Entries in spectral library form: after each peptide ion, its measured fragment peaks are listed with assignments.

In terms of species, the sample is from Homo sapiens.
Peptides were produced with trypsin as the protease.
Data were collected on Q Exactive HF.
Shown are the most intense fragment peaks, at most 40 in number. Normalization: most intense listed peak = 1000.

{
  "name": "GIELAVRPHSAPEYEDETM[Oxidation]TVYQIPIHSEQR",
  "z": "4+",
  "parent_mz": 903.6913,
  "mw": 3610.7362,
  "mz": [110.0714,120.0803,129.1019,136.0755,143.1177,147.1128,171.1125,227.1013,292.1290,300.1562,303.1764,328.6589,433.7302,519.2538,530.7982,566.3126,656.3084,679.3659,739.4465,860.4715,866.4485,871.9574,882.9261,895.4680,895.9425,905.4683,947.4504,973.5625,979.5323,980.5082,989.4734,997.9775,1060.5791,1067.5137,1107.5944,1108.5717,1113.0134,1131.6332,1132.6172,1270.6564],
  "abundance": [76,71,134,245,312,51,184,56,84,117,79,63,121,91,57,55,100,50,62,51,1000,70,84,120,59,52,68,52,149,69,65,71,56,52,118,64,76,176,80,193],
  "ann": ["Imm-H","","","Imm-Y","a2","","b2","internal-PE","internal-YQ","b3","y2","y5^2","y7^2","y4","b10^2","b11^2","y5","b13^2","b7","","y7","","b16^2","","","","b17^2","b9","y8","","b18-NH3^2","b18^2","b10","","y9","","b20-H2O^2","b11","","y10"]
}
ID confidence: secure

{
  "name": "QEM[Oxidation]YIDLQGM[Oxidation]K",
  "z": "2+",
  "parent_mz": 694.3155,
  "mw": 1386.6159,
  "mz": [110.0713,120.0806,129.1022,130.0863,136.0757,147.1126,173.1291,175.1192,195.0761,201.1230,212.1029,213.0866,228.0991,230.1147,248.0702,301.1142,314.1350,319.1076,351.1698,388.1171,621.3130,629.3420,642.3577,643.3445,653.3111,685.8306,707.3375,745.3854,756.4312,820.4216,844.4539,874.4578,886.4305,919.4819,957.5000,983.4929,988.5349,1070.5542,1102.5610,1141.5803],
  "abundance": [323,327,753,221,421,415,274,461,192,214,186,215,305,215,203,181,337,328,257,1000,242,360,663,481,336,206,353,414,249,219,385,304,186,175,535,178,197,224,186,216],
  "ann": ["","","y1-H2O","y1-NH3","Imm-Y","y1","","","","","","","","a2","","","","","y3","b3-NH3","","","","y6-CH4SO","","","y6","","","y7","","","","y8-CH4SO","","y8","","","",""]
}
ID confidence: secure

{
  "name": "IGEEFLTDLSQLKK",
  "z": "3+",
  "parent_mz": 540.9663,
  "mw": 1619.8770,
  "mz": [120.0807,129.1022,130.0866,136.0758,141.0653,143.1182,147.1127,159.0766,171.1127,175.1196,187.0712,201.1246,216.0985,233.1648,242.1863,249.1241,259.0913,261.1607,275.2072,277.1193,300.1564,316.1137,329.1830,388.2931,429.2022,435.1876,463.1829,548.2742,576.2612,584.3369,603.3839,652.3726,716.4646,754.4078,754.9098,831.4943,932.5422,1045.6259,1192.7001,1193.6813],
  "abundance": [662,418,91,162,125,192,219,281,263,98,759,110,136,187,137,175,185,135,234,196,114,609,113,121,150,115,195,118,176,191,310,93,390,114,120,554,1000,490,183,155],
  "ann": ["Imm-F","y1-H2O","y1-NH3","","","a2","y1","internal-GE-CO","b2","","internal-GE","internal-LS","internal-SQ","internal-FL-CO","internal-LK","internal-EF-CO","internal-EE","internal-FL","y2","internal-EF","b3","internal-GEE","internal-LSQ","y3","b4","","internal-GEEF","a5","b5","","y5","y11-H2O^2","y6","y13^2","y13^2 iso1","y7","y8","y9","y10",""]
}
ID confidence: secure